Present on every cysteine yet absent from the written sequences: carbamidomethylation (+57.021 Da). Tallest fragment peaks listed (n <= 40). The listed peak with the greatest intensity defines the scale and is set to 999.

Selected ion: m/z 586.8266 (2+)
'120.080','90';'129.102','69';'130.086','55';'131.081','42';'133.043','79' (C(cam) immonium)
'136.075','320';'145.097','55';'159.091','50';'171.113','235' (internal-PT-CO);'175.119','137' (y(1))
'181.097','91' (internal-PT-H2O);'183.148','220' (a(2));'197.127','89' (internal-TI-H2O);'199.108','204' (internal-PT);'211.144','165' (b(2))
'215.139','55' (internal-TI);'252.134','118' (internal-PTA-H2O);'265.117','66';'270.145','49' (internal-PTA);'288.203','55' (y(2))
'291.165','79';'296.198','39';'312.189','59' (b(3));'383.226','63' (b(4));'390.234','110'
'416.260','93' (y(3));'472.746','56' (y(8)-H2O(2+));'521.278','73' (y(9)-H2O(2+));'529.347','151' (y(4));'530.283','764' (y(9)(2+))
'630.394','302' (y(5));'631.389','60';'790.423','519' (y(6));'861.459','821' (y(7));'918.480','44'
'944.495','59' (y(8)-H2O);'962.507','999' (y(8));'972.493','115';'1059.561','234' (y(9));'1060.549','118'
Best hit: LPTACTIQLR - 99%
Protein's organism: Homo sapiens
Observed mass: 1171.639 Da
Peptide ends: one end was not made by the enzyme
Order taken from the database: none

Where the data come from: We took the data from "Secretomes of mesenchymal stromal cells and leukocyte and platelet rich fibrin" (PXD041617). The specimen is from Homo sapiens. Cleavage enzyme: trypsin. Instrument and fragmentation method: LTQ Orbitrap Elite, HCD.